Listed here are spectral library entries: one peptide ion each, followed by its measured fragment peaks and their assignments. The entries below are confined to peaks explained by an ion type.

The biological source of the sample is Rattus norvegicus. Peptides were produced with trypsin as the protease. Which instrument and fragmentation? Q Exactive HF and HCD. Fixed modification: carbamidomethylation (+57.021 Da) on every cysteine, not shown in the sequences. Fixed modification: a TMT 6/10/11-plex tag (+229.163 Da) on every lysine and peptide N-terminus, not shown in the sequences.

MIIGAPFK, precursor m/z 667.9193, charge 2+
104.053 71 Imm-M
120.081 603 Imm-F
230.171 999 cleaved tag
333.218 251 a1
361.211 794 b1
376.276 720 y1
446.303 141 a2
474.295 692 b2
505.333 76 y2-H2O
523.344 71 y2
559.384 77 a3
587.379 331 b3
620.397 951 y3
644.403 372 b4
687.447 129 a5
691.439 230 y4
715.439 504 b5
748.459 550 y5
861.540 407 y6
974.623 236 y7
Match probability: 0.99

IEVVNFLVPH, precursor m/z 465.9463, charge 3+
102.055 35 Imm-E
110.072 232 Imm-H
120.081 437 Imm-F
156.077 486 y1
169.134 22 internal-VP-CO
197.128 30 internal-VP
214.119 40 internal-VN
230.170 97 cleaved tag
233.166 38 internal-FL-CO
234.124 67 internal-NF-CO
235.119 409 y2-H2O
253.130 999 y2
261.161 25 internal-FL
262.118 65 internal-NF
315.259 44 a1
334.186 24 y3-H2O
343.256 111 b1
352.199 144 y3
375.202 89 internal-NFL
444.303 36 a2
472.298 642 b2
543.373 127 a3
553.353 23 b3-H2O
571.366 763 b3
612.357 23 y5
670.435 189 b4
709.366 15 y6-NH3
756.478 20 a5
784.479 182 b5
931.544 19 b6
Match probability: 0.99